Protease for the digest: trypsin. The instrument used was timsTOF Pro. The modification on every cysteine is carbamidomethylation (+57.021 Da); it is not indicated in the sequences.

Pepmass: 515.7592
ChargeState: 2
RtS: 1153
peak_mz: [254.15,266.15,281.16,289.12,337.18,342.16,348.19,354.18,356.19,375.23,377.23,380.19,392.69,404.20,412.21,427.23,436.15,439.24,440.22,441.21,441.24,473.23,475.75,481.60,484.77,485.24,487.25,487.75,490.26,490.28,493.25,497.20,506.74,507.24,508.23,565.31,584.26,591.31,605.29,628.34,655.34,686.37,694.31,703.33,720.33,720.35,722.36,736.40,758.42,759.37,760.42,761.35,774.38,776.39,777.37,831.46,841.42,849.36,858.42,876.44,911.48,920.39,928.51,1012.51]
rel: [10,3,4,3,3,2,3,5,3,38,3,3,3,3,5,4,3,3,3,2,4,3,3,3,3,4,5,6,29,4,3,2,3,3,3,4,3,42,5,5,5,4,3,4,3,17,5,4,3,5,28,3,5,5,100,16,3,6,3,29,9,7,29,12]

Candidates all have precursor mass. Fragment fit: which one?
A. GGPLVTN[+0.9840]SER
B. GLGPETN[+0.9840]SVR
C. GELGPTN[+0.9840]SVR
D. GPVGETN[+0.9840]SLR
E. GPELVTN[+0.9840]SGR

Choice D (GPVGETN[+0.9840]SLR).

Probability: 0.99
Ions assigned:
| m/z | ion |
|---|---|
| 375.23 | y3 |
| 490.26 | y4 |
| 591.31 | y5 |
| 720.35 | y6 |
| 777.37 | y7 |
| 876.44 | y8 |
| 487.25 | y9²⁺ |
| 254.15 | b3 |
| 440.22 | b5 |
| 473.23 | y4-NH3 |
| 703.33 | y6-NH3 |
| 759.37 | y7-H2O |
| 858.42 | y8-H2O |
| 507.24 | prec-NH3²⁺ |
| 487.75 | y9²⁺ M+1 |